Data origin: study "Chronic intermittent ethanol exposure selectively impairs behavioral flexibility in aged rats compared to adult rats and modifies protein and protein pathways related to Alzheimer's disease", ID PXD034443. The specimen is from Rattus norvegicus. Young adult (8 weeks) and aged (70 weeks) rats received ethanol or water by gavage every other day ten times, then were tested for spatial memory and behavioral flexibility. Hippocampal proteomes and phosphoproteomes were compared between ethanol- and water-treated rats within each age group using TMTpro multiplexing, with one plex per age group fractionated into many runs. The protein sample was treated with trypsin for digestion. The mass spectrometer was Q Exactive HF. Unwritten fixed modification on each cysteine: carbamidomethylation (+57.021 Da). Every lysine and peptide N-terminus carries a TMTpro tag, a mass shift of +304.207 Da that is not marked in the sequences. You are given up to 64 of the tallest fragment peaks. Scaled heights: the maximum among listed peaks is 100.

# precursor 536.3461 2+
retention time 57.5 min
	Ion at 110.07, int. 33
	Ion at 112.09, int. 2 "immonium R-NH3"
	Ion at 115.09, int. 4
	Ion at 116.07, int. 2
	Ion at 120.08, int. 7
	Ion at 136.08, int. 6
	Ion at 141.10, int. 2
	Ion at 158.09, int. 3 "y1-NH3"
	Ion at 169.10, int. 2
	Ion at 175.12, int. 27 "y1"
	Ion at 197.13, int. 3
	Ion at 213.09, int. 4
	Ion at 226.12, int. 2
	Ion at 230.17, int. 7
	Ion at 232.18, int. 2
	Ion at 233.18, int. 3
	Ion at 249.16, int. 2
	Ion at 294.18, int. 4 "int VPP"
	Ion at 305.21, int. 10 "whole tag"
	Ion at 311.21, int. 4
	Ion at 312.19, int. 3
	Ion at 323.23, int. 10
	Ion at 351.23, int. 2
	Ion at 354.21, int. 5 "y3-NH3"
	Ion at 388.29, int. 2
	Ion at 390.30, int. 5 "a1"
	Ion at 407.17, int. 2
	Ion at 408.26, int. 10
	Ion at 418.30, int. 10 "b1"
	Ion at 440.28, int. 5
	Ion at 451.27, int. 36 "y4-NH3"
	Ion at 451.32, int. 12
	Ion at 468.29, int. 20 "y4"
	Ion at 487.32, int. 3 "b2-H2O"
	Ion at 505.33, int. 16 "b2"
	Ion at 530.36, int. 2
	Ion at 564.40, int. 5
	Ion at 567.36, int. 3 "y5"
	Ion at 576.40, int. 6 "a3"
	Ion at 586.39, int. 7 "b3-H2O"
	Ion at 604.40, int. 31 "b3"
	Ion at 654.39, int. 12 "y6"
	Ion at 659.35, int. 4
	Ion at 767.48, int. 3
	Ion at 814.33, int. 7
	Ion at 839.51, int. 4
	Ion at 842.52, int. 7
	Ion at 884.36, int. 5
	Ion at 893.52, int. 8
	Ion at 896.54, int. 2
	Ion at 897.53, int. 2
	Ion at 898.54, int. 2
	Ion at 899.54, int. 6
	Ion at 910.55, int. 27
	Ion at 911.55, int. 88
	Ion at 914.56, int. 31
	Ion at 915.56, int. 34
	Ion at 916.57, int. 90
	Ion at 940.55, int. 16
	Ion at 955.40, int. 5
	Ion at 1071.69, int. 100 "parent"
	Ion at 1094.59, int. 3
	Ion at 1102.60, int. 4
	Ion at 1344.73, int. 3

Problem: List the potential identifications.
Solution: ISVPPVR
Conf.: 0.99

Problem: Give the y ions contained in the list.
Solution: y1, y4, y5 and y6.

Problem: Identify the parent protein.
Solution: Dihydropyrimidinase-related protein 4 (Dpysl4, Q62951), residues 518 to 524.

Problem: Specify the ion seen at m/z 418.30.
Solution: At m/z 418.30 the ion is b1, which denotes the first residue (I), charge 1+.